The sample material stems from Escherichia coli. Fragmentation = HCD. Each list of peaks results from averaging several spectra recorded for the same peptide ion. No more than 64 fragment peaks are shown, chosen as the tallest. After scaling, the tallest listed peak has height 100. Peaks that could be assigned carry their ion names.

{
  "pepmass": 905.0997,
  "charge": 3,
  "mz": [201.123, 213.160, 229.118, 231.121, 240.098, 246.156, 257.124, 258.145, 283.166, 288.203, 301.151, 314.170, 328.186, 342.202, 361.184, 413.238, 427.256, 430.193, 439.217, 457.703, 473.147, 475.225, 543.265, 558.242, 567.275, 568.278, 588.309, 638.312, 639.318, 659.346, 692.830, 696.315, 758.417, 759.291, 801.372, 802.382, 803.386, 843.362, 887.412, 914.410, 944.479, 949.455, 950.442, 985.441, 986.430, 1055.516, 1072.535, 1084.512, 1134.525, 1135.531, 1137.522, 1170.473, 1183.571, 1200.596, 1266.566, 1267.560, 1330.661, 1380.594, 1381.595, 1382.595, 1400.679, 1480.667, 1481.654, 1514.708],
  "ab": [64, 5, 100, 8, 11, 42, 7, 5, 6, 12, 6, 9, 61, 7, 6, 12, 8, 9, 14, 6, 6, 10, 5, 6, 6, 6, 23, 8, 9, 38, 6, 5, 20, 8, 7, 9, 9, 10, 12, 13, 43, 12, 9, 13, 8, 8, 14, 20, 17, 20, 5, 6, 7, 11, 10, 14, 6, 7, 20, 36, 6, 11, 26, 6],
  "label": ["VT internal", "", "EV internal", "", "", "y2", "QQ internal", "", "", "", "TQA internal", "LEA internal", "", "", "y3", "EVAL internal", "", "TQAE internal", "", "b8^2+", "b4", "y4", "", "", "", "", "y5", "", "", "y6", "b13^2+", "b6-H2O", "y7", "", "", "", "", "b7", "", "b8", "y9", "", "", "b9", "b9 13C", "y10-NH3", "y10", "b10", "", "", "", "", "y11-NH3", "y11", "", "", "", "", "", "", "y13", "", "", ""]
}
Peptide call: C(+39.99)QNSKLEAAVTQAEQQGEVALNDAR
Conf.: very strong
Mods: cyclised carbamidomethylation on C1; Explained intensity: 55%; Cleavages seen: 16 of 24; Residues the ladder does not order: C1-S4, K5-E7, T11-Q12, G17-E18, A24-R25